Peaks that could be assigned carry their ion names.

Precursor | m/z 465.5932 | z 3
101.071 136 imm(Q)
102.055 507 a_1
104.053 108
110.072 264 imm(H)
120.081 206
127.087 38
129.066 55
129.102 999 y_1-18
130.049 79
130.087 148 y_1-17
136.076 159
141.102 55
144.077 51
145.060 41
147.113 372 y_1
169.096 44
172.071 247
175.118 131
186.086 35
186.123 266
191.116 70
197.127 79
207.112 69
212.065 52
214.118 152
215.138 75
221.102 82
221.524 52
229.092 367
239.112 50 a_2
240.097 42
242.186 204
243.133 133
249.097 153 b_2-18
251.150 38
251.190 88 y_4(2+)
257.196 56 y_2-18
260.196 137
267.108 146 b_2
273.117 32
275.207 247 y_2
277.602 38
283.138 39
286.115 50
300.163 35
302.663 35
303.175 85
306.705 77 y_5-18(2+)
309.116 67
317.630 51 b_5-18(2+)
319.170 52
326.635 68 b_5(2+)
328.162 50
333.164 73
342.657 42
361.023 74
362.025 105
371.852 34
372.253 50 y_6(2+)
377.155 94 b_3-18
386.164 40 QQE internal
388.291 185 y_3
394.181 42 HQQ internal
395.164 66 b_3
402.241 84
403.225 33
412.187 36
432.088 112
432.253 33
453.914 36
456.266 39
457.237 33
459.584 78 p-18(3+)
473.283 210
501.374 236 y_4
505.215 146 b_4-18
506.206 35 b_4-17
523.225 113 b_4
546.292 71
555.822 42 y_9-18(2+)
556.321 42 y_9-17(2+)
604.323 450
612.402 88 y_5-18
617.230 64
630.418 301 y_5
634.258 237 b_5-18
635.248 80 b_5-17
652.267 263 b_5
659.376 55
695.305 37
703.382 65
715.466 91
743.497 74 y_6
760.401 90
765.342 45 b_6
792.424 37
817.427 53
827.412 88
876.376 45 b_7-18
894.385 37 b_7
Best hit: EHQQELEILKK [near certain]
Precursor error: +0.9 ppm
Intensity explained: 50%
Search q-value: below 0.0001
Source protein: Golgin subfamily A member 4 (GOLGA4, Q13439)
Protein's organism: Homo sapiens

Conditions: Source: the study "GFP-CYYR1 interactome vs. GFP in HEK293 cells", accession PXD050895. The biological source of the sample is Homo sapiens. Protein cleavage by trypsin. Fragmentation: HCD; instrument: Q Exactive HF-X.